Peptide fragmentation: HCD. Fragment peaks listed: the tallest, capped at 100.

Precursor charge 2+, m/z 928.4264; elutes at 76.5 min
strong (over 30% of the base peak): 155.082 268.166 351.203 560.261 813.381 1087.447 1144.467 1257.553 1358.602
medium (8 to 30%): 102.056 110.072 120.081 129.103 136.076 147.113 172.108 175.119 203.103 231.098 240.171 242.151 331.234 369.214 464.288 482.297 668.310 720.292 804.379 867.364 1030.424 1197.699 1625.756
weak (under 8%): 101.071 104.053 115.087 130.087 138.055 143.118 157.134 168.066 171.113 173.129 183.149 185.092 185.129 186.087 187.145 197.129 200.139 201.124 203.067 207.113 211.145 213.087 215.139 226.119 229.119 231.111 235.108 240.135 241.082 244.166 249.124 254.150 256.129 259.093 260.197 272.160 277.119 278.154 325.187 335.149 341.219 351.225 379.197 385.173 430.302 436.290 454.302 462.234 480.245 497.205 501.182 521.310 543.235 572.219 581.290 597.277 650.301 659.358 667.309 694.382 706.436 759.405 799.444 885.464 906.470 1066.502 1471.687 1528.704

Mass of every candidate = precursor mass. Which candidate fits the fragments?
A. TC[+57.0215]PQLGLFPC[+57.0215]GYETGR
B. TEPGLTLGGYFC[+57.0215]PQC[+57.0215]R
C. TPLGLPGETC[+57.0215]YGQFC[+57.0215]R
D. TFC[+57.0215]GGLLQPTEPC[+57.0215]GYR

B, peptide TEPGLTLGGYFC[+57.0215]PQC[+57.0215]R. Totals of matched b and y ions: 2 for A, 16 for B, 5 for C and 3 for D.

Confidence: very strong, 99%
Interpreted peaks: 1144.467 -> y9, 813.381 -> y14++, 1358.602 -> y11, 1257.553 -> y10, 560.261 -> y4, 1087.447 -> y8, 155.082 -> PG internal, 268.166 -> PGL internal, 867.364 -> y6, 175.119 -> y1, 369.214 -> PGLT internal, 720.292 -> y5, 120.081 -> immonium F, 136.076 -> immonium Y, 482.297 -> PGLTL internal, 231.098 -> b2, 203.103 -> a2, 1030.424 -> y7, 1625.756 -> y14, 804.379 -> y14-H2O++, 102.056 -> immonium E, 197.129 -> LT-H2O internal, 101.071 -> immonium Q, 1528.704 -> y13, 215.139 -> LT internal, 143.118 -> GL-CO internal, 254.150 -> GLT-H2O internal, 385.173 -> b4, 1471.687 -> y12, 171.113 -> GL internal, 480.245 -> b5-H2O, 543.235 -> y4-NH3, 213.087 -> b2-H2O, 581.290 -> b6-H2O, 187.145 -> LT-CO internal, 335.149 -> y2, 694.382 -> b7-H2O, 226.119 -> PQ internal, 272.160 -> GLT internal